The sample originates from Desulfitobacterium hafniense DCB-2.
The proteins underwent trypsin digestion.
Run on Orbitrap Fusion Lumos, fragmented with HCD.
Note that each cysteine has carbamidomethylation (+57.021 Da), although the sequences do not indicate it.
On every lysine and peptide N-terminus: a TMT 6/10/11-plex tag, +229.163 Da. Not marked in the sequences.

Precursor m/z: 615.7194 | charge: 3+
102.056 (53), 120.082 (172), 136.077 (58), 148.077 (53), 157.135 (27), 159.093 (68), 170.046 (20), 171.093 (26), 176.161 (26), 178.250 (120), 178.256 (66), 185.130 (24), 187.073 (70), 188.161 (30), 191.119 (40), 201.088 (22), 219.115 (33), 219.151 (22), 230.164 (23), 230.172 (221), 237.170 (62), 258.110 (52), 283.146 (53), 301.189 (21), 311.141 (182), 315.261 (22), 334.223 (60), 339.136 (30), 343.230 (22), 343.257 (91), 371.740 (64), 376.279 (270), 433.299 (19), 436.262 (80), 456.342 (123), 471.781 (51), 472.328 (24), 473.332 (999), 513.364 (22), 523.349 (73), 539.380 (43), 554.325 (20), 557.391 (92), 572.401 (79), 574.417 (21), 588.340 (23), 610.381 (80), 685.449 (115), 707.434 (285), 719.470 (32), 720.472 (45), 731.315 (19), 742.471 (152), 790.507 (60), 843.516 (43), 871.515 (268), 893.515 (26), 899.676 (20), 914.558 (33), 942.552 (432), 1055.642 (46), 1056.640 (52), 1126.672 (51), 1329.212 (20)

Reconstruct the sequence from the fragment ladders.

Since the precursor at m/z 615.7194 has charge 3+, its neutral mass is 1844.136 Da.

y ladder (C-terminus first), start = water + proton (19.018):
y1 376.279: +357.261 = K(+229.16)
y2 473.332: +97.053 = P
y3 572.401: +99.069 = V
y4 719.470: +147.069 = F
y5 790.507: +71.037 = A
Last y -> MH+ (whole peptide): 1054.64 = unidentified residues

b series, read from the N-terminus, starting from a proton (1.007):
b1 343.257: +342.250 = L/I with the terminal +229.16
b2 456.342: +113.085 = L/I
b3 557.391: +101.049 = T
b4 685.449: +128.058 = Q
b5 742.471: +57.022 = G
b6 871.515: +129.044 = E
b7 942.552: +71.037 = A
b8 1055.642: +113.090 = L/I
b9 1126.672: +71.030 = A

Answer: the peptide is ILTQGEAIAFVPK, with calculated mass 1844.118 Da. The ladders do not distinguish L from I.

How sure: 99%
Labelled peaks: 376.279 (y1) | 473.332 (y2) | 237.170 (y2^2) | 572.401 (y3) | 719.470 (y4) | 790.507 (y5) | 343.257 (b1) | 456.342 (b2) | 557.391 (b3) | 685.449 (b4) | 742.471 (b5) | 871.515 (b6) | 942.552 (b7) | 1055.642 (b8) | 1126.672 (b9) | 539.380 (b3-H2O) | 315.261 (a1) | 843.516 (a6) | 914.558 (a7) | 157.135 (int. AI-CO) | 185.130 (int. AI) | 187.073 (int. GE) | 191.119 (int. AF-CO) | 201.088 (int. EA) | 219.115 (int. AF) | 258.110 (int. GEA) | 102.056 (E immonium) | 120.082 (F immonium) | 230.172 (intact tag) | 1056.640 (b8 isotope)